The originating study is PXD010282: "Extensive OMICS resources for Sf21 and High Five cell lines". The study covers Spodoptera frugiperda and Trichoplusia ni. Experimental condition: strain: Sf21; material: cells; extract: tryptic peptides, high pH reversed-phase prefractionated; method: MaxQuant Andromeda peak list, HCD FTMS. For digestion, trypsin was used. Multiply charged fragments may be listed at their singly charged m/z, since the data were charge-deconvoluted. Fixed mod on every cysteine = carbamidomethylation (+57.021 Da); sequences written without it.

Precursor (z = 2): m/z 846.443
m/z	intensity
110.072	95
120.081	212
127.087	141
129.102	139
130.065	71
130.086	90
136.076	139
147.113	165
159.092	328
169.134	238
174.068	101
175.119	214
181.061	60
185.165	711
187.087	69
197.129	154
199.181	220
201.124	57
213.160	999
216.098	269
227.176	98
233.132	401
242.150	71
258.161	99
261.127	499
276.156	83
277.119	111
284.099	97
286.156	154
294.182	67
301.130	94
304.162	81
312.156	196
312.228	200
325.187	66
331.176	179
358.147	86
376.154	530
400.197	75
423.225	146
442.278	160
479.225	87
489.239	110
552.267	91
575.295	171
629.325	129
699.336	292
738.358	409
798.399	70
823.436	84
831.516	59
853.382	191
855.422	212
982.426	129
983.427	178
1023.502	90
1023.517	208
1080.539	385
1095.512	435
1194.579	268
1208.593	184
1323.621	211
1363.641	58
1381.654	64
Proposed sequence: VIVWNGPAGVFEFEK (secure, 99%)
Mods: none
Measured neutral mass: 1690.871 Da
Order not shown by the fragments: V1-I2, P7-A8
Fragment ions: 213.160 [b(2)] | 185.165 [a(2)] | 1080.539 [y(10)] | 159.092 [imm W] | 699.336 [y(5)] | 1194.579 [y(11)] | 855.422 [y(7)] | 120.081 [imm F] | 1023.517 [y(9)] | 312.228 [b(3)] | 147.113 [y(1)] | 423.225 [y(3)] | 129.102 [y(1)-H2O] | 552.267 [y(4)] | 130.086 [y(1)-NH3] | 276.156 [y(2)] | 400.197 [int VWN] | 798.399 [y(6)] | 325.187 [int PAGV] | 1363.641 [y(12)-NH3]